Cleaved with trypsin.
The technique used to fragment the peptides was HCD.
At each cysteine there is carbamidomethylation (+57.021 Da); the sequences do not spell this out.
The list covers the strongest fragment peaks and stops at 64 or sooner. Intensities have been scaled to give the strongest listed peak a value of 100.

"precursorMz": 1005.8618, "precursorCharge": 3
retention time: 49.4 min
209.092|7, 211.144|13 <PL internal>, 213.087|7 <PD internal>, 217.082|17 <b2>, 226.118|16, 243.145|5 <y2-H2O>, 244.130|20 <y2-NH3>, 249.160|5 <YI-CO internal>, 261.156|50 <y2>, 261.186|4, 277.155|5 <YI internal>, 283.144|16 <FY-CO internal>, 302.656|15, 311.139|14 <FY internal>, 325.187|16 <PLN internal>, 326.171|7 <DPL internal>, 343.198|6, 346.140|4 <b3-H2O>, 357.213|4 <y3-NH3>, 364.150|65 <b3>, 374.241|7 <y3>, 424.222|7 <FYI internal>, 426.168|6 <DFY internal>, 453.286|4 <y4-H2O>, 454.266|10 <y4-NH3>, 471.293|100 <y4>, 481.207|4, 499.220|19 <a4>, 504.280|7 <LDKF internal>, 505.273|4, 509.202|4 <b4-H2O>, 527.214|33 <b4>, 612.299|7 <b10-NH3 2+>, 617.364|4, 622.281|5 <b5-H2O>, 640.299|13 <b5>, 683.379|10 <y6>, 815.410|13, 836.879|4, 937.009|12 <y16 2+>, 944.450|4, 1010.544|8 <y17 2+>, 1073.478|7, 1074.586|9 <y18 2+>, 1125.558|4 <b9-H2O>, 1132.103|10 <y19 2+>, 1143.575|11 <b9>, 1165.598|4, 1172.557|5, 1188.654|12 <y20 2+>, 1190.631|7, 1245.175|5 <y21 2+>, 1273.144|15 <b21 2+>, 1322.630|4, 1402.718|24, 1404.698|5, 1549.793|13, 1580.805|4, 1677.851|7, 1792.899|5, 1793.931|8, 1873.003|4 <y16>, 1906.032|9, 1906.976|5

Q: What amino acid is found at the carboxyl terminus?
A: Lysine (K)

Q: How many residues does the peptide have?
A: A total of 25 residues.

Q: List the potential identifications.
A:
1. TDFYILDKFPLAIRPFYTMPDPLNK: 0.99

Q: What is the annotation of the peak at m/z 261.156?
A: The ion at m/z 261.156 is y2, corresponding to the last 2 residues (NK), charge 1+.

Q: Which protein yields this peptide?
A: Aspartate--tRNA ligase, cytoplasmic (EmuJ_000777100, A0A068YAA8), residues 399 to 423.

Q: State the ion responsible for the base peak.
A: mz=471.293; ion=y4; description=the last 4 residues (PLNK), charge 1+

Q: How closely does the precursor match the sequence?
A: m/z calculated: 1005.8611. Resulting error: +0.7 ppm.